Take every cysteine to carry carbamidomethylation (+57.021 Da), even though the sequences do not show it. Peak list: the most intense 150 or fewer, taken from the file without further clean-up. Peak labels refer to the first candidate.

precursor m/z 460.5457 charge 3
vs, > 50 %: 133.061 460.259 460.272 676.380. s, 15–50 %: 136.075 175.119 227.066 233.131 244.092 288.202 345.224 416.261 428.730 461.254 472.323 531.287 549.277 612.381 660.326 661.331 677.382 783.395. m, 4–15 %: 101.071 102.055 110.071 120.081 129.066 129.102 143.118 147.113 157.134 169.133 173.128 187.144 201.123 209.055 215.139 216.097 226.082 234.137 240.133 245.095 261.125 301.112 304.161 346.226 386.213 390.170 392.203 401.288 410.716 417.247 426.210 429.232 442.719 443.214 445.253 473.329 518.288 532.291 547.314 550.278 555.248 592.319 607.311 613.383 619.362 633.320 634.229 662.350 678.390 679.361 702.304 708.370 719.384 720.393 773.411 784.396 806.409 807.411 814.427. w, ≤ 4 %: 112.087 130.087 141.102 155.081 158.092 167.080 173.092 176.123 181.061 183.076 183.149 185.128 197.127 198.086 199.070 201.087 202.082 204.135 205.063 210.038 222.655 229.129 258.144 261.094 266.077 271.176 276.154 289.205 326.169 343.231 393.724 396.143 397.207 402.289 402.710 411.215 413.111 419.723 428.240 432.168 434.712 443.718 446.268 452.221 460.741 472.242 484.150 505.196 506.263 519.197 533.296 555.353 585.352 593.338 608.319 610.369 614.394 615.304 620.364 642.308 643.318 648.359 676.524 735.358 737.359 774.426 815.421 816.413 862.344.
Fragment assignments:
102.055,immonium E
110.071,immonium H
112.087,immonium R-NH3
136.075,immonium Y
158.092,y1-NH3
175.119,y1
176.123,y1 isotope
304.161,y2
417.247,y3
432.168,b3
518.288,y4
519.197,b4
615.304,y5-H2O
633.320,y5
634.229,b5
862.344,b7
Candidate: YMHSDIDTLER
Estimated confidence: probable, 90%
Other contenders: none close
Modifications: none | Elemental formula: C58H90N16O21S | Calculated monoisotopic mass: 1378.6187 Da | Precursor error: -2.5 ppm | Intensity explained: 9% | Cleavages seen: 8 of 10 | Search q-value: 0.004 | Precursor neutral mass: 1378.615 Da | Stretches of unproven order: Y1-H3
Probably mixed in: M[Oxidation]LEDAGLR (2+, m/z 460.73): b2 261.125, y2 288.202, y3 345.224, b3 390.170, y4 416.261, b4 505.196, y5 531.287, y6 660.326, y7 773.411

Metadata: Peptides were produced with trypsin as the protease. Fragment spectra were generated by HCD and measured on Orbitrap Exploris 480.